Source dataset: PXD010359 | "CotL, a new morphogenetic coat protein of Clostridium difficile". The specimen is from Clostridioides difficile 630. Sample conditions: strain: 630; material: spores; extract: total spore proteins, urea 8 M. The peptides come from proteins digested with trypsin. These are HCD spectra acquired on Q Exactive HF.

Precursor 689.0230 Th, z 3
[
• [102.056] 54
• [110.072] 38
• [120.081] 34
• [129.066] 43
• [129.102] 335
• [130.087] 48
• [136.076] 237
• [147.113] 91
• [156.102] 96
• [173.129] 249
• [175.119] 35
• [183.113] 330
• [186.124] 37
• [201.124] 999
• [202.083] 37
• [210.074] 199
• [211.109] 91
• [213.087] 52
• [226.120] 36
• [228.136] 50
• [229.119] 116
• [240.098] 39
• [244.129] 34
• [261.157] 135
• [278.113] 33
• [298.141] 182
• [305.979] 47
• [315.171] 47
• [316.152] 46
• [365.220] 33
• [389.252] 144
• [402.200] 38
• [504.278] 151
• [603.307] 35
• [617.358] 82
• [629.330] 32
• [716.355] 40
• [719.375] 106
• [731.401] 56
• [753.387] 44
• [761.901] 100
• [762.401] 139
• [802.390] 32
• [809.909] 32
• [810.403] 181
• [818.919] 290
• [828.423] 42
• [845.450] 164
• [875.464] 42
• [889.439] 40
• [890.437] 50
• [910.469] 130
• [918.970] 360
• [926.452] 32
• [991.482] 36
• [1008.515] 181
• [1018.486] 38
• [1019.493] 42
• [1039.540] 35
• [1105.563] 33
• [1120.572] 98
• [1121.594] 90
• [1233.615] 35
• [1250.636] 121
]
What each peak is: [(147.11, "y1 +K"), (261.16, "y2 +N"), (389.25, "y3 +K"), (504.28, "y4 +D"), (617.36, "y5 +L"), (731.40, "y6 +N"), (845.45, "y7 +N"), (1008.52, "y8 +Y"), (1121.59, "y9 +I"), (1250.64, "y10 +E"), (761.90, "y13 2+ +SGK"), (818.92, "y14 2+ +N"), (875.46, "y15 2+ +L"), (918.97, "y16 2+ +S"), (229.12, "b2 +EV"), (316.15, "b3 +S"), (129.10, "y1-H2O"), (130.09, "y1-NH3"), (244.13, "y2-NH3"), (828.42, "y7-NH3"), (991.48, "y8-NH3"), (1233.62, "y10-NH3"), (753.39, "y13-NH3 2+"), (809.91, "y14-H2O 2+"), (810.40, "y14-NH3 2+"), (910.47, "y16-NH3 2+"), (211.11, "b2-H2O"), (298.14, "b3-H2O"), (926.45, "b9-H2O"), (1039.54, "b10-H2O"), (716.36, "b13-NH3 2+"), (102.06, "a1"), (201.12, "a2"), (186.12, "GK internal"), (202.08, "NS internal"), (228.14, "LN internal"), (278.11, "YN internal"), (402.20, "SLNS internal"), (136.08, "Y immonium"), (762.40, "y13 2+ M+1")]
ID: EVSLNSGKEIYNNLDKNK, probability 99%
Modified residues: none
Elemental formula: C88H145N25O32
Error: -0.8 ppm
Cleavages seen: 14 of 17
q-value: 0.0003
Organism: Clostridioides difficile